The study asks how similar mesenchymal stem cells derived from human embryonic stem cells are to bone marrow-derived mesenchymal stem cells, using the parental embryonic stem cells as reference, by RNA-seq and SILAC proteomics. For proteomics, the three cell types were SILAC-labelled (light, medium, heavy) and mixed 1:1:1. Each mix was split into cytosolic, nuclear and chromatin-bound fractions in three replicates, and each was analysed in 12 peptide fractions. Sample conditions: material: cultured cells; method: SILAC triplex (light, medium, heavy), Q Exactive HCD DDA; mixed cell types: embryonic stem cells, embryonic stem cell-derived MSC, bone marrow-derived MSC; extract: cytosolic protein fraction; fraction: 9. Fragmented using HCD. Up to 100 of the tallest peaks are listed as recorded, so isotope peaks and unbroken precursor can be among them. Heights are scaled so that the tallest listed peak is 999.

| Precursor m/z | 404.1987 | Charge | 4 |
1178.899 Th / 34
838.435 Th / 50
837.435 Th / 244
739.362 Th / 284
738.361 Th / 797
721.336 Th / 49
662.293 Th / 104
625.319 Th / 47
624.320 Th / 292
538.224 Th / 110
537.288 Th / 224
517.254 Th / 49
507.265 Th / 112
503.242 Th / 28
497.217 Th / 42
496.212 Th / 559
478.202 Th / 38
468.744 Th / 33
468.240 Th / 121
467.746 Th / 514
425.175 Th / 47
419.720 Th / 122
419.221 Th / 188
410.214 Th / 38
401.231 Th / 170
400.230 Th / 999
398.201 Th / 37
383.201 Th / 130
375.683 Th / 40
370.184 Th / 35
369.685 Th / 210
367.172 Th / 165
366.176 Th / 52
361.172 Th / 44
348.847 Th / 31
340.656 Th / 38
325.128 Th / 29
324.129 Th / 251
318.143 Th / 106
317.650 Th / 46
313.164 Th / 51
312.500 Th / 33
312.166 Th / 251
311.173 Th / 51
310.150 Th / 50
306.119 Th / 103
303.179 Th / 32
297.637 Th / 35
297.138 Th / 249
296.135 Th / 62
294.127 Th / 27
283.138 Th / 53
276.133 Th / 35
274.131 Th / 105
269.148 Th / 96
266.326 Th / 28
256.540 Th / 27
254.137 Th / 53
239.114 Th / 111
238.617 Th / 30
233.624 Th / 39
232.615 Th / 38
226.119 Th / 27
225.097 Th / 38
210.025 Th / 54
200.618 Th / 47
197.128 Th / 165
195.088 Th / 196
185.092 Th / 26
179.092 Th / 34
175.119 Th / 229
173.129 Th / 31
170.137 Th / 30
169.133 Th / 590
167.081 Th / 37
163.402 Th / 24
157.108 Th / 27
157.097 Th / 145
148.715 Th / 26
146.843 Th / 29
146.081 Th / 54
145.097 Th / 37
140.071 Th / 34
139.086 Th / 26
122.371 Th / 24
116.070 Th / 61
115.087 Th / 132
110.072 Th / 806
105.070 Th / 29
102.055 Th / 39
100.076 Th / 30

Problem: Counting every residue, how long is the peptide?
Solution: Its length is 15 residues.

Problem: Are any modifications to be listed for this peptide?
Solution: Modifications to report: none.

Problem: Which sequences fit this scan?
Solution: ATHGEPSPVNSHPQR [99%]

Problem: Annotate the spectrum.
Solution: y3 400.23 | imm H 110.07 | y6 738.36 | internal PV-28 169.13 | b5 496.21 | y8^2 467.75 | y5 624.32 | y6 iso1 739.36 | y8^3 312.17 | internal HGE 324.13 | b6^2 297.14 | y7 837.44 | y1 175.12 | y4 537.29 | y6^2 369.69 | internal HG 195.09 | y7^2 419.22 | y3 iso1 401.23 | b4 367.17 | internal PV 197.13 | internal PS-28 157.10 | y3-17 383.20 | y7^2 iso1 419.72 | internal TH 239.11 | b7-18 662.29 | internal HGE-18 306.12 | y4^2 269.15 | internal THG 296.14 | internal PVN 311.17 | y7 iso1 838.44 | b3 310.15 | y5 iso1 625.32 | internal THGE 425.18 | y3^2 200.62 | y6-17^2 361.17 | b5 iso1 497.22 | imm E 102.06 | y7-18^2 410.21 | b7^2 340.66 | internal SH 225.10 | b5-18 478.20 | internal PS-18 167.08 | a2 145.10 | internal SPVN 398.20 | y6^2 iso1 370.18 | b6^2 iso1 297.64 | y8^3 iso1 312.50 | y2 303.18 | internal PV-28 iso1 170.14 | internal PQ 226.12 | y1-18 157.11 | internal PS 185.09

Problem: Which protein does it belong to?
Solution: Glutamine--fructose-6-phosphate aminotransferase [isomerizing] 1 (GFPT1, Q06210), residues 97 to 111.

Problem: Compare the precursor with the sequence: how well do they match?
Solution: We calculate m/z 404.1999, so the error is -3.0 ppm.

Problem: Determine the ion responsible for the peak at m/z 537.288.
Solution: For m/z 537.288, the assignment is y4: the last 4 residues (HPQR), charge 1+.